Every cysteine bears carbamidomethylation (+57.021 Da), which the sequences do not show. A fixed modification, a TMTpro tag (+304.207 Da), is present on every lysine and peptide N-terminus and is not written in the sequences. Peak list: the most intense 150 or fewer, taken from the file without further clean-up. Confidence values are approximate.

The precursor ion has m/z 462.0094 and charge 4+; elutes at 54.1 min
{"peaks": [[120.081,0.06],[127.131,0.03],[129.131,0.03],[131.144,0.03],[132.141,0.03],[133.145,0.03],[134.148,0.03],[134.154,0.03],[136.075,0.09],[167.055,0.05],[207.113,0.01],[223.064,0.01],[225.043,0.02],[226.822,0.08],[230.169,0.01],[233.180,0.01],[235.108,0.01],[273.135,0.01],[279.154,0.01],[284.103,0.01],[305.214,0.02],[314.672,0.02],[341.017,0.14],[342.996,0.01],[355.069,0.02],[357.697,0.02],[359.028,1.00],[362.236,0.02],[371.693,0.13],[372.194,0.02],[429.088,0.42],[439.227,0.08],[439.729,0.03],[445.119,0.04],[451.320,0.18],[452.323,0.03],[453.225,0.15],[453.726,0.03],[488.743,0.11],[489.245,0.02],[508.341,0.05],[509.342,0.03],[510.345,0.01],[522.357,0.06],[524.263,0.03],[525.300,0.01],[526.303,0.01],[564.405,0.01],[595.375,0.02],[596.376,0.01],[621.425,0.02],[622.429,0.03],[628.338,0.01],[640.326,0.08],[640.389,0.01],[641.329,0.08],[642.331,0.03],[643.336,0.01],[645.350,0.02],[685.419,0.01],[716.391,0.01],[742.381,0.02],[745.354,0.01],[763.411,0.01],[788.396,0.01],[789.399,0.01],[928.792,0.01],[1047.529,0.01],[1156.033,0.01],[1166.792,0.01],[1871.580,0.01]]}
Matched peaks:
- 127.13: reporter ion
- 129.13: reporter ion
- 131.14: reporter ion
- 132.14: reporter ion
- 133.15: reporter ion
- 134.15: reporter ion
- 134.15: reporter ion
- 136.08: imm. Y
- 279.15: b2^2
- 305.21: cleaved tag
- 314.67: b3^2
- 371.69: b4^2
- 372.19: b4^2 13C
- 451.32: y1
- 452.32: y1 13C
- 453.23: b5^2
- 453.73: b5^2 13C
- 488.74: b6^2
- 489.25: b6^2 13C
- 522.36: y2
- 524.26: b7^2
- 628.34: b3
- 685.42: y3
- 742.38: b4
Ranked matches:
1. HDANYAALYAK, probability 0.99
Modified residues: only the fixed ones; Chemical formula: C72[13C]14H131N17[15N]4O23; Calculated monoisotopic mass: 1844.0078 Da; Protein match: Adventurous gliding motility protein U (agmU, Q6MMZ1); Organism: Bdellovibrio bacteriovorus; Precursor neutral mass: 1844.008 Da; Order taken from the database: H1-D2

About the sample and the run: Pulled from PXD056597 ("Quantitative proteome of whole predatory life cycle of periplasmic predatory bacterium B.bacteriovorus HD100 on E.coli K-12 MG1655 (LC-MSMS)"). Species of origin: Bdellovibrio bacteriovorus HD100. Experimental condition: strain: HD100 and K-12 MG1655; material: cell pellet; genotype: wild type; medium: Ca/HEPES buffer. Proteolytic enzyme: trypsin. Acquired on Orbitrap Fusion Lumos.